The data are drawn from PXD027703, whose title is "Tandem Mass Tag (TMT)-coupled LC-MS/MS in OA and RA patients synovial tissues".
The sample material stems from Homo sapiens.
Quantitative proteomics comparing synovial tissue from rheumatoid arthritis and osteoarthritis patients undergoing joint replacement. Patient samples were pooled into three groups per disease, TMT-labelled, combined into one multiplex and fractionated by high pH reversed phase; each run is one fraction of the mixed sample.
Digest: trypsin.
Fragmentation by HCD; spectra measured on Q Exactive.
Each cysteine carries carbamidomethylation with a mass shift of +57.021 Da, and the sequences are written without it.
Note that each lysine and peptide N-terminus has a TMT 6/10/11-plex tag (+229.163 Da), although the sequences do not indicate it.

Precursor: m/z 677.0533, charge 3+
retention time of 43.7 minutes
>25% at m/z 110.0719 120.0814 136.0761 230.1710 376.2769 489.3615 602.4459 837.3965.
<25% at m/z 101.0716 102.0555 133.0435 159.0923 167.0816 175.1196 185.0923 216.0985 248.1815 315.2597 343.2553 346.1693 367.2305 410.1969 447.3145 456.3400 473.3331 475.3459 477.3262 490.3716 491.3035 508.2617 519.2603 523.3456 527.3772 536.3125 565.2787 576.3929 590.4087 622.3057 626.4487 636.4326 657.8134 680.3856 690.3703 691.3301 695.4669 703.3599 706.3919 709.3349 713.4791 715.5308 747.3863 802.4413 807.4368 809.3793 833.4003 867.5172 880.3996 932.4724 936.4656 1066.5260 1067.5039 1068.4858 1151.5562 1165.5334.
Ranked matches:
1. YDGGSQVTNYILLK, 99%
Mods: only the fixed ones; Elemental formula: C87[13C]8H151N19[15N]2O27; Monoisotopic mass: 2028.1297 Da; Error: +4.1 ppm; Backbone bonds with an ion: 11 of 13; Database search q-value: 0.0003; Source protein: Titin (TTN, Q8WZ42); Residues: 27523-27536; Protein's organism: Homo sapiens
Fragment annotation: 376.2769 = y1 | 489.3615 = y2 | 602.4459 = y3 | 715.5308 = y4 | 508.2617 = b2 | 565.2787 = b3 | 622.3057 = b4 | 709.3349 = b5 | 837.3965 = b6 | 936.4656 = b7 | 1151.5562 = b9 | 691.3301 = b5-H2O | 101.0716 = immonium Q | 136.0761 = immonium Y | 230.1710 = whole tag